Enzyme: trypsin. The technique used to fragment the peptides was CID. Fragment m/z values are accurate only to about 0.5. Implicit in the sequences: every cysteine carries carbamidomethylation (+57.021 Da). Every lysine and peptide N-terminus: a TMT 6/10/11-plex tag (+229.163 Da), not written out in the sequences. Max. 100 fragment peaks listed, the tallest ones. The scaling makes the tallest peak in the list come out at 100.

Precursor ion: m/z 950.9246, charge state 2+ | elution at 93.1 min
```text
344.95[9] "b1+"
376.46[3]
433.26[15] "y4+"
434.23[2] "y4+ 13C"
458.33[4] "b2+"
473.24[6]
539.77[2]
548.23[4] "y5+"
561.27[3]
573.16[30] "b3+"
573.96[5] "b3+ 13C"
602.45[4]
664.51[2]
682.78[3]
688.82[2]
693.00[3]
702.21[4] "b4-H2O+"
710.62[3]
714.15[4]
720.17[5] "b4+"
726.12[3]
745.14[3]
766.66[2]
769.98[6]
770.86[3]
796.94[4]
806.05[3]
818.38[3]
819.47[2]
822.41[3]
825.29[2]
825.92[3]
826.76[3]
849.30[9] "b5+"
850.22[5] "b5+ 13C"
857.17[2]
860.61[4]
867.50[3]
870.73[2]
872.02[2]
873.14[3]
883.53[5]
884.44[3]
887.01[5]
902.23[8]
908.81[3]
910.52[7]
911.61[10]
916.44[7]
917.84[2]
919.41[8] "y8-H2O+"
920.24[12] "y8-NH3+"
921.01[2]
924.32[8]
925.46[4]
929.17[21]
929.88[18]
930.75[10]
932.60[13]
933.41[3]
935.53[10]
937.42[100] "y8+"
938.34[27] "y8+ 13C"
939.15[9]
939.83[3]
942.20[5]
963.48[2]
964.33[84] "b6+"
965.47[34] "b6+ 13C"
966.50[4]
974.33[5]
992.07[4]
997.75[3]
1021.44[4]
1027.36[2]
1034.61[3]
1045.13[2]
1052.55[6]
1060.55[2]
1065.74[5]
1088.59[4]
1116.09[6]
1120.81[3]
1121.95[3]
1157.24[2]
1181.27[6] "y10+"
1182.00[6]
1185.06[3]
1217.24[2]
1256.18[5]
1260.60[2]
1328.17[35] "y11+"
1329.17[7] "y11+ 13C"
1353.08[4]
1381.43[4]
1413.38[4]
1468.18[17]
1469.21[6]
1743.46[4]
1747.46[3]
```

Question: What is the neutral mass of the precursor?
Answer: The m/z less the proton mass (1.00728), all multiplied by 2, is 1899.835 Da.

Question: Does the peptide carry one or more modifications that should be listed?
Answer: No.

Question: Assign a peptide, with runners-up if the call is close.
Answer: DLDFEDPYEDSNGR, 99%

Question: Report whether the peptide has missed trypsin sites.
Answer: No site was missed.

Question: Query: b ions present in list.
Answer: b1, b2, b3, b4, b5 and b6.

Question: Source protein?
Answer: SH2 domain-containing adapter protein D (Shd, O88834, Mus musculus), residues 39 to 52.

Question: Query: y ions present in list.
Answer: y4, y5, y8, y10 and y11.